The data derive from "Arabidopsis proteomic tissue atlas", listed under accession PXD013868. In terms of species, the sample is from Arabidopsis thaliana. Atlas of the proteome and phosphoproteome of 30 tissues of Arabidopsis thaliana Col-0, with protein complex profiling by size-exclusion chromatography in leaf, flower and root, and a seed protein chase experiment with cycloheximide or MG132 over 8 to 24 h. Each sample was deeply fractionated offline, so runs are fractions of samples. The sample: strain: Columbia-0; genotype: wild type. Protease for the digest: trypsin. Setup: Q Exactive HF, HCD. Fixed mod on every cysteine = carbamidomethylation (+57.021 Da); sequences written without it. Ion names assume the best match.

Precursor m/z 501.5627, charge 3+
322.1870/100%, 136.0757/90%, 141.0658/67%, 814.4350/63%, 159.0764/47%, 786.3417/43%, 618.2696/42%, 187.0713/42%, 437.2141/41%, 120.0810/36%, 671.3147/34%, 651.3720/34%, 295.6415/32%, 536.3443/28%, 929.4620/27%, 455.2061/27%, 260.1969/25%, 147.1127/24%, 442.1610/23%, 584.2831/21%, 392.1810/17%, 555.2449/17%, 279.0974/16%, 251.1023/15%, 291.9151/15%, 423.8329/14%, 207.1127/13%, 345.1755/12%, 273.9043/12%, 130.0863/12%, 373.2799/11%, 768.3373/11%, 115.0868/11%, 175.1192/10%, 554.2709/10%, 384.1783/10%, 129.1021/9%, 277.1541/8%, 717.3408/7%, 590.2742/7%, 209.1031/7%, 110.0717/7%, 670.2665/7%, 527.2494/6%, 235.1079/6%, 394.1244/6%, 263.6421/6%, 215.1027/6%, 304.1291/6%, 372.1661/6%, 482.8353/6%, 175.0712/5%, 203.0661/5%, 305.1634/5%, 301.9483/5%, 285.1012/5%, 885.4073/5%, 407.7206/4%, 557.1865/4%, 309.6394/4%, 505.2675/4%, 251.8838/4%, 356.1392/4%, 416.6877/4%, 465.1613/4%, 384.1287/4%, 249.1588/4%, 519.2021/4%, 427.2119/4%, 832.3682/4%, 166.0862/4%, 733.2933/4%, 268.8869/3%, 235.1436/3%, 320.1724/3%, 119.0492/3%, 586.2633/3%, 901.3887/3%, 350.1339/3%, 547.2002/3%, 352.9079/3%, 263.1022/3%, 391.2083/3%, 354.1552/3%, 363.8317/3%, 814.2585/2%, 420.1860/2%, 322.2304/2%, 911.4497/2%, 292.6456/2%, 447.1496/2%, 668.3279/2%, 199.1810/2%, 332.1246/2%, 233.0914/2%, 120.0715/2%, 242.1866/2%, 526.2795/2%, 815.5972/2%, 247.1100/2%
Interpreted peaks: 175.1192 -> y1 +R, 322.1870 -> y2 +F, 437.2141 -> y3 +D, 584.2831 -> y4 +F, 292.6456 -> y4^2, 671.3147 -> y5 +S, 786.3417 -> y6 +D, 885.4073 -> y7 +V, 247.1100 -> b2 +VM[Oxidation], 455.2061 -> b4 +HA, 618.2696 -> b5 +Y, 309.6394 -> b5^2, 717.3408 -> b6 +V, 832.3682 -> b7 +D, 416.6877 -> b7^2, 305.1634 -> y2-17, 420.1860 -> y3-17, 768.3373 -> y6-18, 320.1724 -> b3-64, 391.2083 -> b4-64, 554.2709 -> b5-64, 901.3887 -> b8-18, 427.2119 -> a4, 590.2742 -> a5, 356.1392 -> internal M[Oxidation]HA, 372.1661 -> internal HAY, 519.2021 -> internal M[Oxidation]HAY, 110.0717 -> imm. H, 120.0810 -> imm. F, 136.0757 -> imm. Y
Possible identities:
1) VM[Oxidation]HAYVDSFDFR, probability 0.99
Modified residues: oxidation on M2; Molecular formula: C68H95N17O20S; Monoisotopic mass: 1501.6660 Da; Precursor mass error: +0.2 ppm; Explained intensity: 41%; Backbone bonds with an ion: 9 of 11; Residues the ladder does not order: V1-M2, H3-A4
Probably co-isolated: ADYDYLIK (2+), giving 147.1127 -> y1, 187.0713 -> b2, 260.1969 -> y2, 350.1339 -> b3, 373.2799 -> y3, 465.1613 -> b4, 536.3443 -> y4, 651.3720 -> y5, 814.4350 -> y6, 929.4620 -> y7